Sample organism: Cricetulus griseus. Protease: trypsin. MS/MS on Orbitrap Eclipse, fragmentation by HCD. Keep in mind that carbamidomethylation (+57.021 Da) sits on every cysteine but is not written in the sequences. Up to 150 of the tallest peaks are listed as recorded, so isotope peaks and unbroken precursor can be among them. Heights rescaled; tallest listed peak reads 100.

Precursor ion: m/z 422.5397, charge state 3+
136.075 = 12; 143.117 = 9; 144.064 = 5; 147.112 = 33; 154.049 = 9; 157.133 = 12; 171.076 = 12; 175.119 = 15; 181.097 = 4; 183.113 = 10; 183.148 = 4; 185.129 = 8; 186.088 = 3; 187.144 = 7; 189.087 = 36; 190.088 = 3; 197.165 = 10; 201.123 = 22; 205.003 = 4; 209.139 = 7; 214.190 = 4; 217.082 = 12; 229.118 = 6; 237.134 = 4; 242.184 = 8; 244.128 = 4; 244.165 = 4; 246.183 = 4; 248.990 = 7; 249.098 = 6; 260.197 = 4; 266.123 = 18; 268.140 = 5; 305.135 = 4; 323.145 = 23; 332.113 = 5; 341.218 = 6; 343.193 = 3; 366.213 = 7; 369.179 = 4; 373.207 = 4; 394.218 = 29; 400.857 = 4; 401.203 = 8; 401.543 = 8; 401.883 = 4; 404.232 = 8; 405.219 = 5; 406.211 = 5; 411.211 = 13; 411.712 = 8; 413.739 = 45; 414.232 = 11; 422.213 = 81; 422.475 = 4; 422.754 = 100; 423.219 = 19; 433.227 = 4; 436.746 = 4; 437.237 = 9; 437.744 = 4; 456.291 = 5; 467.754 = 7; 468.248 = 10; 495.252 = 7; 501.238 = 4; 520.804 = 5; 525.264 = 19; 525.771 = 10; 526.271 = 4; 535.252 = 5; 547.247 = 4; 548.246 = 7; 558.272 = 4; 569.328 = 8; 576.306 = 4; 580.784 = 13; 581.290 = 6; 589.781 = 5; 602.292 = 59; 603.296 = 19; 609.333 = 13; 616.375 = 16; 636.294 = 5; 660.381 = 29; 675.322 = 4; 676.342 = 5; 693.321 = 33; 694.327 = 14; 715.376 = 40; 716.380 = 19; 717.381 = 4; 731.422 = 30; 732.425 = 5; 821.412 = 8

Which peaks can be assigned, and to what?
y1 147.112, y2 246.183, y3 406.211, y4 535.252, y5 636.294, y6 693.321, y7 821.412, y7 2+ 411.211, y8 2+ 467.754, y9 2+ 525.264, y10 2+ 589.781, b2 217.082, b3 332.113, y6-H2O 675.322, y10-H2O 2+ 580.784, a2 189.087, DLKG internal 414.232, a2 isotope 190.088, y7 2+ isotope 411.712, y10-H2O 2+ isotope 581.290, y6 isotope 694.327

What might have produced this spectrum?
SEDLKGTECVK
Match confidence: almost certain

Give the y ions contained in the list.
y1, y2, y3, y4, y5, y6, y7, y8, y9 and y10.

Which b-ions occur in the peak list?
b2 and b3.

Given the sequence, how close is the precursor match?
The mass error is +0.3 ppm, as the calculated m/z is 422.5396.

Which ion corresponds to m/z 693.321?
m/z 693.321, ion y6, the last 6 residues (GTECVK), charge 1+.